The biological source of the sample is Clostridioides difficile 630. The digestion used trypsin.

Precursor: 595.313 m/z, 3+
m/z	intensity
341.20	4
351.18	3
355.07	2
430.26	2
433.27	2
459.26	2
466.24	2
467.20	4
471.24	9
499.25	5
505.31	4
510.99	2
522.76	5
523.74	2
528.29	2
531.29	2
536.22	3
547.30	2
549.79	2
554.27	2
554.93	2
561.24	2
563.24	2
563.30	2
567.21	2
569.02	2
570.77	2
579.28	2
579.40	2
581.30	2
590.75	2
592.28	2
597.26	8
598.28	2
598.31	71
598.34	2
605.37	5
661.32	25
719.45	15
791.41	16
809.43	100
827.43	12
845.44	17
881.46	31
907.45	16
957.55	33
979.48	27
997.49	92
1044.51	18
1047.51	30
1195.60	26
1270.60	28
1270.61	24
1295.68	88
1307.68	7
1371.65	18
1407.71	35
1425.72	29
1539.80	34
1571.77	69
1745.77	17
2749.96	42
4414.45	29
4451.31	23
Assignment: VISITPEHMNVSSLEK - fairly high, 90%
Chemical formula: C77H130N20O26S
Matched intensity: 14%
From protein: L-seryl-tRNA(Sec) selenium transferase (selA, Q182I2)
Observed mass: 1782.917 Da
Annotation: y14 = 1571.77 | y11 = 1270.61 | y9 = 1044.51 | y12 = 1371.65 | y8 = 907.45 | y9 2+ = 522.76 | y5 = 563.30